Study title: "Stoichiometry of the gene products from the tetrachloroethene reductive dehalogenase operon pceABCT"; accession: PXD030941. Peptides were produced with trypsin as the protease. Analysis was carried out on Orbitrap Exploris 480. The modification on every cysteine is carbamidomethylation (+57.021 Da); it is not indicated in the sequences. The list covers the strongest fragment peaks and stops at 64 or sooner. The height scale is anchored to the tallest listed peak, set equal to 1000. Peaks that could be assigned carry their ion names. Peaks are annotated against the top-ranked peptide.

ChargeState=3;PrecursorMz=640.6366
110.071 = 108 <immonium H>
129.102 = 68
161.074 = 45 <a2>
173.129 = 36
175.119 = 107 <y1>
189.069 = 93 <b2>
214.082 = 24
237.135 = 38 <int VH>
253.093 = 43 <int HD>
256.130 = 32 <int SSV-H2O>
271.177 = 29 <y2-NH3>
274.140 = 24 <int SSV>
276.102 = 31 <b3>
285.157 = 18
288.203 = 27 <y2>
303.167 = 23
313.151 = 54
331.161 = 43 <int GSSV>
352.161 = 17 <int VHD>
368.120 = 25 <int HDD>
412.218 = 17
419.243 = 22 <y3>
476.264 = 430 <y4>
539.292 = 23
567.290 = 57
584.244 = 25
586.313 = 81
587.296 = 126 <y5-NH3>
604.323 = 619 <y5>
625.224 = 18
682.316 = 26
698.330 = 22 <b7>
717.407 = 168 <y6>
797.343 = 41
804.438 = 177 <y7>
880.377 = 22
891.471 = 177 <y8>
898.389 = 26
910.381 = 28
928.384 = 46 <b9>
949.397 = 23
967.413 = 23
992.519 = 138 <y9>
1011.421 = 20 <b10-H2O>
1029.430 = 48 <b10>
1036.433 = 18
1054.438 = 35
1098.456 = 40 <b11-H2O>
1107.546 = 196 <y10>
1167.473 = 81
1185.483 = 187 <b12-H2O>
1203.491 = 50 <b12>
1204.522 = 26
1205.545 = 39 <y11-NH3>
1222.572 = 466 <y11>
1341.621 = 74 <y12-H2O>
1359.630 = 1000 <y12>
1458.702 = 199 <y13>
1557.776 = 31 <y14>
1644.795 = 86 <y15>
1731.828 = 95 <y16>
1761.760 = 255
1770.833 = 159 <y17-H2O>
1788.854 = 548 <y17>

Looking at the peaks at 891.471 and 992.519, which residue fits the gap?
The gap is 101.048, which matches threonine (T), residue mass 101.048.

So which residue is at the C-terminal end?
R = arginine.

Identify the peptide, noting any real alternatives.
MGSSVVHDDTSSIQGMIR (99%)

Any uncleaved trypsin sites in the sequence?
Missed sites: 0.

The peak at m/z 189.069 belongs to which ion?
The peak at m/z 189.069 is b2: the first 2 residues (MG), charge 1+.

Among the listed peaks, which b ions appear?
b2, b3, b7, b9, b10 and b12.

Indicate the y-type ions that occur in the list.
y1, y2, y3, y4, y5, y6, y7, y8, y9, y10, y11, y12, y13, y14, y15, y16 and y17.